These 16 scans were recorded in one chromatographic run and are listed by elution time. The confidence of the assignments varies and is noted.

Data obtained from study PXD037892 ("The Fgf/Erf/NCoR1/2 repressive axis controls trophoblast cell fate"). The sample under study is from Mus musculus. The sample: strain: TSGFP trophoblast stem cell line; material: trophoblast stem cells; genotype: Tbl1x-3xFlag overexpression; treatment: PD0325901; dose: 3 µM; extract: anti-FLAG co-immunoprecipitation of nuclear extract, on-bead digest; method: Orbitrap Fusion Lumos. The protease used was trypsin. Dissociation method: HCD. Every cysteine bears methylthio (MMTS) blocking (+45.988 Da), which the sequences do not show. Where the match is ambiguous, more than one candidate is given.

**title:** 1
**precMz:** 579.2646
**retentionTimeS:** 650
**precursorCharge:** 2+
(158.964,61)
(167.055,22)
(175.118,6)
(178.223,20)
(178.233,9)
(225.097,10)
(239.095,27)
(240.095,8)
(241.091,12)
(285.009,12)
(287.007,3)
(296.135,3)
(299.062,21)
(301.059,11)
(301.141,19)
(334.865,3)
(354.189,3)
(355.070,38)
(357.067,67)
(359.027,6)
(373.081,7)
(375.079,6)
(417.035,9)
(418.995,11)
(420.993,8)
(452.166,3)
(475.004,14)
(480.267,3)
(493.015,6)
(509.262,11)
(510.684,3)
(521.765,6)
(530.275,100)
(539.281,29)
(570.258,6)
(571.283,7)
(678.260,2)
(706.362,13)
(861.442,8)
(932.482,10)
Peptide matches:
- GARS[Phospho]PEHPAR: very low
What each peak is: 175.118 [y1]; 480.267 [y4]; 706.362 [y6]; 452.166 [b4]; 678.260 [b6]; 354.189 [b4-H3PO4]; 530.275 [prec-H3PO4^2+]; 570.258 [prec-H2O^2+]

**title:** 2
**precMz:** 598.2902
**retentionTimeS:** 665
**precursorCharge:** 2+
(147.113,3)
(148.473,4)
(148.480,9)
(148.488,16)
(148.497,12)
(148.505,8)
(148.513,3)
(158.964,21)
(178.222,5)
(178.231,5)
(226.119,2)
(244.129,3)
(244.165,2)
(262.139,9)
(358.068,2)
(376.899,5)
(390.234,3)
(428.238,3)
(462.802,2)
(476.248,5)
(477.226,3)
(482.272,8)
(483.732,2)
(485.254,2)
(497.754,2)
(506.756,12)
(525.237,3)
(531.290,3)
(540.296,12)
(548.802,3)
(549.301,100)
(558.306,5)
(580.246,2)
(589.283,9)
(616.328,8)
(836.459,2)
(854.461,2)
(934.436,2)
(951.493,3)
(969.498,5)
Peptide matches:
- LERT[Phospho]PEKDK: high
Modifications: phosphorylation on T4; Bond coverage: 5 of 8; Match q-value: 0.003
What each peak is: 147.113 [y1]; 262.139 [y2]; 390.234 [y3]; 616.328 [y5]; 477.226 [y7^2+]; 580.246 [b4]; 934.436 [b7]; 525.237 [b8^2+]; 244.129 [y2-H2O]; 428.238 [y7-H3PO4^2+]; 482.272 [b4-H3PO4]; 836.459 [b7-H3PO4]; 951.493 [b8-H3PO4]; 476.248 [b8-H3PO4^2+]; 549.301 [prec-H3PO4^2+]; 589.283 [prec-H2O^2+]

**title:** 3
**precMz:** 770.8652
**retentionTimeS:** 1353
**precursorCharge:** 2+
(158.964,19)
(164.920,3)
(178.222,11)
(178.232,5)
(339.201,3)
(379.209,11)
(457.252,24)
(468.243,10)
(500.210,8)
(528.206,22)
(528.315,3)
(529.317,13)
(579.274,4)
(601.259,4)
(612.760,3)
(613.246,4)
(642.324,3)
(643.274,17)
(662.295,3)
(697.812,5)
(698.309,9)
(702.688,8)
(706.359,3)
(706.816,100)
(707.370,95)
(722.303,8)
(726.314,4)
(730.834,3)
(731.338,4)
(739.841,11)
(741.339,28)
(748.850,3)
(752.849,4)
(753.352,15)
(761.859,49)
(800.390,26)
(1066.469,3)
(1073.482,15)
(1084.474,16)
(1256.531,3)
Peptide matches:
- RKGDEVDGTDEVAK with a sodium ion in place of a proton (+21.982 Da) (unlocalised): fairly high
What each peak is: 468.243 [y4]; 741.339 [y7]; 1084.474 [y10]; 1256.531 [y12]; 457.252 [b4]; 800.390 [b7]; 1073.482 [b10]; 612.760 [b11^2+]; 662.295 [b12^2+]; 697.812 [b13^2+]; 1066.469 [y10-H2O]; 761.859 [prec-H2O^2+]

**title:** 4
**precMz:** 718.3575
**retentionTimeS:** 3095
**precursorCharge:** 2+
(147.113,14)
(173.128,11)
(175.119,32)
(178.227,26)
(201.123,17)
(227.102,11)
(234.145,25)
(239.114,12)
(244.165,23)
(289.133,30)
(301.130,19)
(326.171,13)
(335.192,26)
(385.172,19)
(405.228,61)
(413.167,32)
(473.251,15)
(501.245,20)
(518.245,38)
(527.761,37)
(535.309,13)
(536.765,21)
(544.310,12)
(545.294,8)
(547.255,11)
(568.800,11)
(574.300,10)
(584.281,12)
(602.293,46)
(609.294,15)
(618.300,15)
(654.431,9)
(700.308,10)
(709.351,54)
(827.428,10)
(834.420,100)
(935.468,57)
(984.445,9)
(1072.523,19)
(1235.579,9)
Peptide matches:
- SLYHTPSDTVTSK: high
Modifications: none; Bond coverage: 8 of 12; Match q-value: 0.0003
What each peak is: 147.113 [y1]; 234.145 [y2]; 335.192 [y3]; 535.309 [y5]; 834.420 [y8]; 935.468 [y9]; 1072.523 [y10]; 536.765 [y10^2+]; 1235.579 [y11]; 618.300 [y11^2+]; 201.123 [b2]; 501.245 [b4]; 602.293 [b5]; 527.761 [y10-H2O^2+]; 609.294 [y11-H2O^2+]; 584.281 [b5-H2O]; 984.445 [b9-H2O]; 173.128 [a2]; 473.251 [a4]; 574.300 [a5]; 709.351 [prec-H2O^2+]; 239.114 [int. HT]; 301.130 [int. YH]

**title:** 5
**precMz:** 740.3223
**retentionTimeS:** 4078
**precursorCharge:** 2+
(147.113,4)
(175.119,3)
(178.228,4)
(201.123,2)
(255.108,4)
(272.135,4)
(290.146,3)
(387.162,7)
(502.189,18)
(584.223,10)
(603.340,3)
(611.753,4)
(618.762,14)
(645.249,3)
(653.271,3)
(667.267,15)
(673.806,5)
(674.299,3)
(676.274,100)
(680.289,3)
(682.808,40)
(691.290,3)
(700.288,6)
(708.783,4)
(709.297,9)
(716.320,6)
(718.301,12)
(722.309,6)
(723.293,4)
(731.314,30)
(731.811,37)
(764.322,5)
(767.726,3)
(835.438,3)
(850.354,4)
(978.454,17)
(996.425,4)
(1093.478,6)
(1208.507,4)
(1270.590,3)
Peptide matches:
- DRDDYVPYTGEK plus a sodium ion in place of a proton (+21.982 Da), site not determined: fairly high
What each peak is: 147.113 [y1]; 716.320 [y6]; 978.454 [y8]; 1093.478 [y9]; 1208.507 [y10]; 682.808 [y11^2+]; 272.135 [b2]; 387.162 [b3]; 502.189 [b4]; 764.322 [b6]; 667.267 [b11^2+]; 673.806 [y11-H2O^2+]; 674.299 [y11-NH3^2+]; 255.108 [b2-NH3]; 731.314 [prec-H2O^2+]; 731.811 [prec-NH3^2+]

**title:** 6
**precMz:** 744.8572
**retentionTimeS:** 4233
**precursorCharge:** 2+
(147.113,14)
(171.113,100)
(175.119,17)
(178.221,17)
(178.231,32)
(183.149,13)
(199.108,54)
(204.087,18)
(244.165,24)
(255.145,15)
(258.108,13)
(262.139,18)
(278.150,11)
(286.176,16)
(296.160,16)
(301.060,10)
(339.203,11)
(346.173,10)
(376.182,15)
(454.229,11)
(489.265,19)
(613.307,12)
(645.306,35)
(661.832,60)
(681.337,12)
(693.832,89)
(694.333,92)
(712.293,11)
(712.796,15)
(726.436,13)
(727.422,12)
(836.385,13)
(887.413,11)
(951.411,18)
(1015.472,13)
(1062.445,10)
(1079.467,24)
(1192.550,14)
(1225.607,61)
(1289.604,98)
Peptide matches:
- TPPLQDM[Oxidation]AELNDK isolated at M+1: high
Modifications: oxidation on M7; Bond coverage: 10 of 12; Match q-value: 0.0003
What each peak is: 147.113 [y1]; 262.139 [y2]; 376.182 [y3]; 489.265 [y4]; 836.385 [y7]; 951.411 [y8]; 1079.467 [y9]; 1192.550 [y10]; 1289.604 [y11]; 645.306 [y11^2+]; 693.832 [y12^2+]; 199.108 [b2]; 296.160 [b3]; 887.413 [y8-CH4SO]; 1015.472 [y9-CH4SO]; 1062.445 [y9-NH3]; 1225.607 [y11-CH4SO]; 613.307 [y11-CH4SO^2+]; 661.832 [y12-CH4SO^2+]; 278.150 [b3-H2O]; 171.113 [a2]; 339.203 [int. PLQ]; 454.229 [int. PLQD]; 694.333 [y12^2+ iso1]

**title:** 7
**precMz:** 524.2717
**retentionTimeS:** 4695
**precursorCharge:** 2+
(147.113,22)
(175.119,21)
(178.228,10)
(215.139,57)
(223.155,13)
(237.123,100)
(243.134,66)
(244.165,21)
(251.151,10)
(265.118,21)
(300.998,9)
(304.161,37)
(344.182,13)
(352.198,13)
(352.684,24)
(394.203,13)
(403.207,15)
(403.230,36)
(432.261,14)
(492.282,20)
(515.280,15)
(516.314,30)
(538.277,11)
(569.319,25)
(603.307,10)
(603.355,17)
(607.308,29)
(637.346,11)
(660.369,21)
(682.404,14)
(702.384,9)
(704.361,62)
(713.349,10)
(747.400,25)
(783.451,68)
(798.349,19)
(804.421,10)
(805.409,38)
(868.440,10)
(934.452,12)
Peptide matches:
- LETPN[Deamidated]TFPK: high
Modifications: deamidation on N5; Bond coverage: 7 of 8; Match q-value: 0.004
What each peak is: 147.113 [y1]; 244.165 [y2]; 492.282 [y4]; 607.308 [y5]; 304.161 [y5^2+]; 704.361 [y6]; 352.684 [y6^2+]; 805.409 [y7]; 403.207 [y7^2+]; 934.452 [y8]; 243.134 [b2]; 344.182 [b3]; 394.203 [y7-H2O^2+]; 215.139 [a2]

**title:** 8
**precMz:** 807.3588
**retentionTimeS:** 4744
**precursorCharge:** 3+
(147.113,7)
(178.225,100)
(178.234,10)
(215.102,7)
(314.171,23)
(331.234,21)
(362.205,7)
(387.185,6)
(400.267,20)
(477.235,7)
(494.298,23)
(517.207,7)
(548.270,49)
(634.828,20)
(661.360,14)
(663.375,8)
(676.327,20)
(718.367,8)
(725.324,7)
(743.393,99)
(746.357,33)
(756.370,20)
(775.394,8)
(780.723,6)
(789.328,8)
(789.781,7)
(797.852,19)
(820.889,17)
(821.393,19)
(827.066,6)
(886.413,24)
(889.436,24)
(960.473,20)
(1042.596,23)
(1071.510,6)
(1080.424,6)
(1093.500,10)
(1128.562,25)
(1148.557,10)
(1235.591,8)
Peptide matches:
- QANYGFSSDGASSSTANVQDANTK: fairly high
Modifications: none; Bond coverage: 9 of 23; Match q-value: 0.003
What each peak is: 147.113 [y1]; 362.205 [y3]; 548.270 [y5]; 676.327 [y6]; 775.394 [y7]; 889.436 [y8]; 960.473 [y9]; 1148.557 [y11]; 1235.591 [y12]; 517.207 [b5-NH3]; 1080.424 [b11-H2O]

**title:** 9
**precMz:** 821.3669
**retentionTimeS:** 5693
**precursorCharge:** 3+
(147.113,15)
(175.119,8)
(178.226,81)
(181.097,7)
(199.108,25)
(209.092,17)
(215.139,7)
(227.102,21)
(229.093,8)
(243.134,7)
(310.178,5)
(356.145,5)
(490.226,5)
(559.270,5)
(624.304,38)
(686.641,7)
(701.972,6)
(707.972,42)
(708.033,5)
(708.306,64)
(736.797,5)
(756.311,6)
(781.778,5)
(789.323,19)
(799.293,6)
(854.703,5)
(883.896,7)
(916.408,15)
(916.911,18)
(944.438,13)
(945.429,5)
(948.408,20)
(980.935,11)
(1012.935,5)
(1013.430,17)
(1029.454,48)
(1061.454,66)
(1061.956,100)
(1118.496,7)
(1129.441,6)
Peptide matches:
- EPIPEEQEM[Oxidation]DFRPVEEGEER isolated at M+1: fairly high
Modifications: oxidation on M9; Bond coverage: 8 of 19; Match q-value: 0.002
What each peak is: 175.119 [y1]; 490.226 [y4]; 944.438 [y8]; 624.304 [y10^2+]; 948.408 [y15^2+]; 1012.935 [y16^2+]; 1061.454 [y17^2+]; 707.972 [y17^3+]; 227.102 [b2]; 916.408 [y15-CH4SO^2+]; 980.935 [y16-CH4SO^2+]; 1029.454 [y17-CH4SO^2+]; 209.092 [b2-H2O]; 199.108 [a2]; 356.145 [int. PEE]; 708.306 [y17^3+ iso1]; 916.911 [y15-CH4SO^2+ iso1]; 1013.430 [y16^2+ iso1]; 1061.956 [y17^2+ iso1]

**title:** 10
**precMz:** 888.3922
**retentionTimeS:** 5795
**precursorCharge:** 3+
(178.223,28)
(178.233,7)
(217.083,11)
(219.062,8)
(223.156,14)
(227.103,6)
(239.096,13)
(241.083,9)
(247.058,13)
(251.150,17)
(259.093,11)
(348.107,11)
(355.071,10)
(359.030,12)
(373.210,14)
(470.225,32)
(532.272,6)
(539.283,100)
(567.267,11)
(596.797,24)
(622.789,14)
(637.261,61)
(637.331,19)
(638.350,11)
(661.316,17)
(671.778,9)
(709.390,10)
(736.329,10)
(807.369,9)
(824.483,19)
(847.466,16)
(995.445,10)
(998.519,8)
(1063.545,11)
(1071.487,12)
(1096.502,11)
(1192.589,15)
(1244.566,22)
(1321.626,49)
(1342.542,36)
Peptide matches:
- HIKEEPLSEEEPCTSTAVPS[Phospho]PEK: high
Modifications: phosphorylation on S20; Bond coverage: 12 of 22; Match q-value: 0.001
What each peak is: 373.210 [y3]; 637.261 [y5]; 736.329 [y6]; 807.369 [y7]; 995.445 [y9]; 1096.502 [y10]; 1342.542 [y12]; 671.778 [y12^2+]; 251.150 [b2]; 637.331 [b5]; 847.466 [b7]; 1063.545 [b9]; 532.272 [b9^2+]; 1192.589 [b10]; 596.797 [b10^2+]; 1321.626 [b11]; 661.316 [b11^2+]; 539.283 [y5-H3PO4]; 638.350 [y6-H3PO4]; 709.390 [y7-H3PO4]; 998.519 [y10-H3PO4]; 1244.566 [y12-H3PO4]; 622.789 [y12-H3PO4^2+]; 223.156 [a2]; 217.083 [int. SE]; 219.062 [int. PC-CO]; 227.103 [int. EP]; 241.083 [int. EE-H2O]; 247.058 [int. PC]; 259.093 [int. EE]; 348.107 [int. PCT]

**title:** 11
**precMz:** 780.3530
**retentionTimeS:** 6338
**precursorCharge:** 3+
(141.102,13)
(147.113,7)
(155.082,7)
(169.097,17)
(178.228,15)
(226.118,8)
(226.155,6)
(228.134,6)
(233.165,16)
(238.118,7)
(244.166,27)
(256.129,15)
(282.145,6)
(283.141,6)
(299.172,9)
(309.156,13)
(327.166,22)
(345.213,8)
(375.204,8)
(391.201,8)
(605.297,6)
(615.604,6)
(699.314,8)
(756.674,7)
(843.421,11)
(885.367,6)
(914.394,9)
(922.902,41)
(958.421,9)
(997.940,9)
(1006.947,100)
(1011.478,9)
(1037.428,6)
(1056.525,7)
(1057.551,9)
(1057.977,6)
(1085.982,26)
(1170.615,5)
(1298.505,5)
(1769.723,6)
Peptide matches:
- APGTPAPVQEENDSTAFMETPK plus a sodium ion in place of a proton (+21.982 Da), site not determined: low
What each peak is: 147.113 [y1]; 244.166 [y2]; 345.213 [y3]; 605.297 [y5]; 1011.478 [y9]; 922.902 [y16^2+]; 958.421 [y17^2+]; 1006.947 [y18^2+]; 1085.982 [y20^2+]; 756.674 [y21^3+]; 169.097 [b2]; 226.118 [b3]; 327.166 [b4]; 226.155 [y2-H2O]; 914.394 [y16-NH3^2+]; 997.940 [y18-H2O^2+]; 309.156 [b4-H2O]; 141.102 [a2]; 299.172 [a4]; 155.082 [int. PG]; 228.134 [int. VQ]; 238.118 [int. PGT-H2O]; 256.129 [int. PGT]

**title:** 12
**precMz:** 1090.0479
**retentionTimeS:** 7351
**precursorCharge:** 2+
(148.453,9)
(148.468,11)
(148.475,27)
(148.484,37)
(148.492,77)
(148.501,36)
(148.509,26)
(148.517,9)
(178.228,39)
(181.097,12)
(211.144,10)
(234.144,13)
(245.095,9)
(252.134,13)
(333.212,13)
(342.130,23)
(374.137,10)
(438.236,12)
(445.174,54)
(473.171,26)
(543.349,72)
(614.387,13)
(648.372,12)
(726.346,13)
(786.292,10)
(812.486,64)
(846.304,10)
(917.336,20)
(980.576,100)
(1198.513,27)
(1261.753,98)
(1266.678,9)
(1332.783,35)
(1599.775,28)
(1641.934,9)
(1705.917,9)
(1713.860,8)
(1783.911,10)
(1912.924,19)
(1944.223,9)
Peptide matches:
- MPDEPM[Oxidation]EAPALPAPTAPIVSK isolated at M+1: fairly high
Modifications: oxidation on M6; Bond coverage: 9 of 20; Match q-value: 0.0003
What each peak is: 234.144 [y2]; 333.212 [y3]; 543.349 [y5]; 614.387 [y6]; 812.486 [y8]; 980.576 [y10]; 1261.753 [y13]; 1332.783 [y14]; 1705.917 [y17]; 473.171 [b4]; 846.304 [b7]; 917.336 [b8]; 1198.513 [b11]; 445.174 [a4]; 211.144 [int. LP]; 245.095 [int. PM[Oxidation]]; 342.130 [int. PDE]; 374.137 [int. EPM[Oxidation]]; 438.236 [int. PAPTA]

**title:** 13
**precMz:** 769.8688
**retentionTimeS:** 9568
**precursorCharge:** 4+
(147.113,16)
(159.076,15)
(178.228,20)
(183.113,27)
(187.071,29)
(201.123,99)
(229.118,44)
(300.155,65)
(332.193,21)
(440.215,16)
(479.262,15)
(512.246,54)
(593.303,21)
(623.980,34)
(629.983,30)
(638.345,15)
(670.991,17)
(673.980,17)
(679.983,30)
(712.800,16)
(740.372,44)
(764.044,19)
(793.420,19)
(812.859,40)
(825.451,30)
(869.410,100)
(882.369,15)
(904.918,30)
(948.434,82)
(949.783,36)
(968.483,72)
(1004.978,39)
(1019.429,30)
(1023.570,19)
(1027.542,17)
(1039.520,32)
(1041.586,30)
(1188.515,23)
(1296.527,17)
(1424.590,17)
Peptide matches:
- EVLADRPLFPHVLCHNCAVEFNFGQK isolated at M+1: fairly high
Modifications: only the fixed ones; Bond coverage: 11 of 25; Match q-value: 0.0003
What each peak is: 147.113 [y1]; 332.193 [y3]; 479.262 [y4]; 593.303 [y5]; 740.372 [y6]; 869.410 [y7]; 968.483 [y8]; 1039.520 [y9]; 1188.515 [y10]; 949.783 [y24^3+]; 229.118 [b2]; 638.345 [b11^2+]; 629.983 [b16^3+]; 1023.570 [b9-H2O]; 201.123 [a2]; 159.076 [int. AD-CO]; 187.071 [int. AD]; 300.155 [int. LAD]

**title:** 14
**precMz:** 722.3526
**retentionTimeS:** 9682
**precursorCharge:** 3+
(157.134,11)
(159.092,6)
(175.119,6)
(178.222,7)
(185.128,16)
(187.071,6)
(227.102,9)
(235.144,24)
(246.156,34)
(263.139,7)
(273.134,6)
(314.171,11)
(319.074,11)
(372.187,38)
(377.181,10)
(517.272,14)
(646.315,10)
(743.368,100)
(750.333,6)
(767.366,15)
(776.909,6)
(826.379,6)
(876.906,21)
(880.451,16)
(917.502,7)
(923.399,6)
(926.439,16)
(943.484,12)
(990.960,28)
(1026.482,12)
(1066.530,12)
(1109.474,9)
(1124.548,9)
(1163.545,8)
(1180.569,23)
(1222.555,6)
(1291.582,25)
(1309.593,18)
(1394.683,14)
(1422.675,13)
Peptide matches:
- LAEVTEEEWLSIPEVGDAR and a sodium ion in place of a proton (+21.982 Da), position not fixed by the fragments: fairly high
What each peak is: 175.119 [y1]; 246.156 [y2]; 517.272 [y5]; 646.315 [y6]; 743.368 [y7]; 372.187 [y7^2+]; 943.484 [y9]; 826.379 [y14^2+]; 876.906 [y15^2+]; 926.439 [y16^2+]; 990.960 [y17^2+]; 1026.482 [y18^2+]; 185.128 [b2]; 314.171 [b3]; 923.399 [b8]; 1109.474 [b9]; 1222.555 [b10]; 1309.593 [b11]; 1422.675 [b12]; 1291.582 [b11-H2O]; 157.134 [a2]; 1394.683 [a12]; 187.071 [int. DA]; 227.102 [int. PE]; 159.092 [Imm-W]

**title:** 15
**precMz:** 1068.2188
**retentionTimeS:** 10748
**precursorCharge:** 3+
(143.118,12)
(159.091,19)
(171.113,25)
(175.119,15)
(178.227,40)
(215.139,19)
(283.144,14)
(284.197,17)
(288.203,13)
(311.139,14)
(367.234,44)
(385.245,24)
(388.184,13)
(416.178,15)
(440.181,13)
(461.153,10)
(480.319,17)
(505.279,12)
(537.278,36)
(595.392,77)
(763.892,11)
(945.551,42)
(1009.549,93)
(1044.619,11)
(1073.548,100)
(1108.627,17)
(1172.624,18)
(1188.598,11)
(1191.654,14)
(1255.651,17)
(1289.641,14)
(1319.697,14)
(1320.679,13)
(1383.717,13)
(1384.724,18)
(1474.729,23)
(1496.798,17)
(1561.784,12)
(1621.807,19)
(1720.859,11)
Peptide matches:
- AVLTIDETGTEAAAVTVLQM[Oxidation]VPM[Dioxidation]SMPPILR: very low
- AVLTIDETGTEAAAVTVLQM[Oxidation]VPMSM[Dioxidation]PPILR: very low
What each peak is (first sequence): 175.119 [y1]; 288.203 [y2]; 595.392 [y5]; 1073.548 [y9]; 537.278 [y9^2+]; 1172.624 [y10]; 171.113 [b2]; 284.197 [b3]; 385.245 [b4]; 1255.651 [y11-CH4SO]; 1383.717 [y12-CH4SO]; 1496.798 [y13-CH4SO]; 367.234 [b4-H2O]; 480.319 [b5-H2O]; 143.118 [a2]; 215.139 [int. LT]; 1384.724 [y12-CH4SO iso1]

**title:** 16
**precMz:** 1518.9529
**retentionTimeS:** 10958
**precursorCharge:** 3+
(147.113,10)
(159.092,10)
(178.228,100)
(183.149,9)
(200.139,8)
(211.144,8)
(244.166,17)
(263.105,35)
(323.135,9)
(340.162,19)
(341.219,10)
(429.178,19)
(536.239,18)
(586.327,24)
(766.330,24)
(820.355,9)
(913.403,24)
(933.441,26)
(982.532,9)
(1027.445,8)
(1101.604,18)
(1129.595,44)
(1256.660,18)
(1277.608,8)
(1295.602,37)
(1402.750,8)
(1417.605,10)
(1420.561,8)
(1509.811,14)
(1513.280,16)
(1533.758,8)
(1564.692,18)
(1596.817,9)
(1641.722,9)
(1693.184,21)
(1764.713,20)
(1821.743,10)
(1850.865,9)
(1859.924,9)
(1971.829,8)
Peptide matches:
- NPQNSAQTADGSHCAVSDVEMQEHYDEFFEEVFTEMEEK isolated at M+1: fairly high
Modifications: only the fixed ones; Bond coverage: 10 of 38; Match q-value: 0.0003
What each peak is: 147.113 [y1]; 536.239 [y4]; 766.330 [y6]; 913.403 [y7]; 1417.605 [y11]; 1564.692 [y12]; 1971.829 [y15]; 1821.743 [y30^2+]; 340.162 [b3]; 1027.445 [b10]; 323.135 [b3-NH3]